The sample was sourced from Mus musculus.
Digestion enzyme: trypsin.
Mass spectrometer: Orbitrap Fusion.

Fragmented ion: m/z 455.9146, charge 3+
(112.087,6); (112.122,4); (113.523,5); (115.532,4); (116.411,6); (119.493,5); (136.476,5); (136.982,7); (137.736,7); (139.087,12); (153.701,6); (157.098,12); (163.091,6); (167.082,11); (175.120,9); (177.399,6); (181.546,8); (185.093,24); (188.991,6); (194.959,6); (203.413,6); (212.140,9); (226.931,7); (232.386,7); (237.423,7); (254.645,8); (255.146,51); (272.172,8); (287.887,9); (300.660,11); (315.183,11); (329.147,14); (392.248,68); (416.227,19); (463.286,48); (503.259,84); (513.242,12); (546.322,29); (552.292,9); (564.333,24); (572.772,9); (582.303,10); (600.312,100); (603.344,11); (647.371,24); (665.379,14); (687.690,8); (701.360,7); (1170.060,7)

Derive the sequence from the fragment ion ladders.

Precursor m/z = 455.9146, charge = 3+, neutral mass = 1364.722 Da.

Beginning at water plus a proton (19.018), read the y ions from the C-terminus:
y1 175.120: +156.102 = R
y2 272.172: +97.052 = P
y4 416.227: +144.055 = maybe G + S; order not shown
y5 503.259: +87.032 = S
y6 600.312: +97.053 = P
y7 701.360: +101.048 = T
Whole peptide (MH+) minus the last y ion: 664.37 = a stretch that the mass alone does not identify

From a start of one proton (1.007), the b ions read from the N-terminal end:
b1 392.248: +391.241 = S with the terminal +304.21
b2 463.286: +71.038 = A
b3 564.333: +101.047 = T
b4 665.379: +101.046 = T

Reading, N- to C-terminus: (tmtpro)-SATTTPS[gap 144.055]PR (unresolved stretches are given as masses).

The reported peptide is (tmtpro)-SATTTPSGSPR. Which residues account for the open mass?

The gap of 144.055 is GS, calculated 144.053.
Its calculated mass is 1364.722 Da, and the precursor gives 1364.722.

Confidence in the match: very high
Fragment ions:
- Imm-R-NH3, 112.087
- int PS-CO, 157.098
- int PS-H2O, 167.082
- y1, 175.120
- int PS, 185.093
- y2-NH3, 255.146
- y2, 272.172
- y6 2+, 300.660
- int PSGS, 329.147
- b1, 392.248
- y4, 416.227
- b2, 463.286
- y5, 503.259
- b3-H2O, 546.322
- b3, 564.333
- y6-H2O, 582.303
- y6, 600.312
- b4-H2O, 647.371
- b4, 665.379
- y7, 701.360